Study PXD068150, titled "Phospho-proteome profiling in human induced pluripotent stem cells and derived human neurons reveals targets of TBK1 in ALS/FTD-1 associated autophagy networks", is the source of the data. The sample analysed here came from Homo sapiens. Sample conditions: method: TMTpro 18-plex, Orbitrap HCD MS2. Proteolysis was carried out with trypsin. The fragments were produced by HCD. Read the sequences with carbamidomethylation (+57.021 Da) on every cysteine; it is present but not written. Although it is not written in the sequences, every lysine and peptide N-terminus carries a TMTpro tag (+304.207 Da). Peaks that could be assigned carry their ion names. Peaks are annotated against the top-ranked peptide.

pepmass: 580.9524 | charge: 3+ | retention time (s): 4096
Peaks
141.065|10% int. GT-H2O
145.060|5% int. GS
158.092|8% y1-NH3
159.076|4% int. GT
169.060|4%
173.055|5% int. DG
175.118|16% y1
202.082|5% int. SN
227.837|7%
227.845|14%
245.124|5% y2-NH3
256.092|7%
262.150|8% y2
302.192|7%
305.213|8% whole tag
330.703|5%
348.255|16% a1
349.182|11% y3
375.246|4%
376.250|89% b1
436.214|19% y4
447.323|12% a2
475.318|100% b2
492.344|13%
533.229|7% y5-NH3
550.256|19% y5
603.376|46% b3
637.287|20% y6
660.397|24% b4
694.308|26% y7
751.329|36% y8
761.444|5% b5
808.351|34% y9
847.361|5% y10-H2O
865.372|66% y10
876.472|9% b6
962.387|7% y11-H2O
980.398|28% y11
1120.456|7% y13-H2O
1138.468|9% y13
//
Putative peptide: AVQGTDGGGGSNSSSR (99%)
PTMs: only the fixed ones | Precursor mass error: -0.3 ppm | Bonds covered: 15 of 15 | Neutral mass: 1739.835 Da